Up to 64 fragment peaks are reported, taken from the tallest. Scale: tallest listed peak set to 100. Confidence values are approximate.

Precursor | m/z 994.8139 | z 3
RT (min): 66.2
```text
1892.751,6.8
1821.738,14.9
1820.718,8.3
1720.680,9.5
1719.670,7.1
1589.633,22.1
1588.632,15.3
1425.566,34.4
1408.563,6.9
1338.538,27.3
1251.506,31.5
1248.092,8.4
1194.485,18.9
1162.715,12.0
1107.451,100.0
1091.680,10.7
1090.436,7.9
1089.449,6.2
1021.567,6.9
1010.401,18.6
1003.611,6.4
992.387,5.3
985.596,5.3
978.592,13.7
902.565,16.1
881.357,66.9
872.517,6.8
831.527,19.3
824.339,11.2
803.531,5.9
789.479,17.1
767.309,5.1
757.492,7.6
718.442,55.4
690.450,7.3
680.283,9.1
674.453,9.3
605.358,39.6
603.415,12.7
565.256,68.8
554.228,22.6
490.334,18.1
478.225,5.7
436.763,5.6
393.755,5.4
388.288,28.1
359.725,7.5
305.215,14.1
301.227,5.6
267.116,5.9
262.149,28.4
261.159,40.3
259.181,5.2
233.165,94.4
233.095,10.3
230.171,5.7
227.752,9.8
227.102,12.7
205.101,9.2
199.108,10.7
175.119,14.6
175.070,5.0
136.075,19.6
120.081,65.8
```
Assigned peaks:
175.119,y1
262.149,y2
478.225,y4
565.256,y5
680.283,y6
767.309,y7
824.339,y8
881.357,y9
1010.401,y10
1107.451,y11
554.228,y11^2
1194.485,y12
1251.506,y13
1338.538,y14
1425.566,y15
1588.632,y16
1719.670,y17
1820.718,y18
261.159,b2
978.592,b6
1091.680,b7
1162.715,b8
992.387,y10-H2O
1089.449,y11-H2O
1090.436,y11-NH3
233.165,a2
175.070,internal SS
199.108,internal PE-CO
205.101,internal TM-CO
227.102,internal PE
233.095,internal TM
603.415,internal GK[TMTpro]L
605.358,internal DGK[TMTpro]
674.453,internal GK[TMTpro]LA
718.442,internal LDGK[TMTpro]
120.081,imm(F)
136.075,imm(Y)
305.215,cleaved tag
1589.633,y16 13C
1720.680,y17 13C
Top candidate: FILDGK[TMTpro]LATMYSSGSPEGGSDSSESR (prob. 0.99)
Theoretical neutral mass: 2981.4249 Da
Intensity explained: 81%
Protein: E3 ubiquitin-protein ligase HECTD1 (HECTD1, Q9ULT8)
Residues: 696-721
Order not shown by the fragments: F1-I2, L3-K6, S23-E24

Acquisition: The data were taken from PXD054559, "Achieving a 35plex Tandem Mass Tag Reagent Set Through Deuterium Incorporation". Origin (species): Homo sapiens. Conditions of this sample: material: cells. Proteins were digested with trypsin. Which fragmentation method? HCD.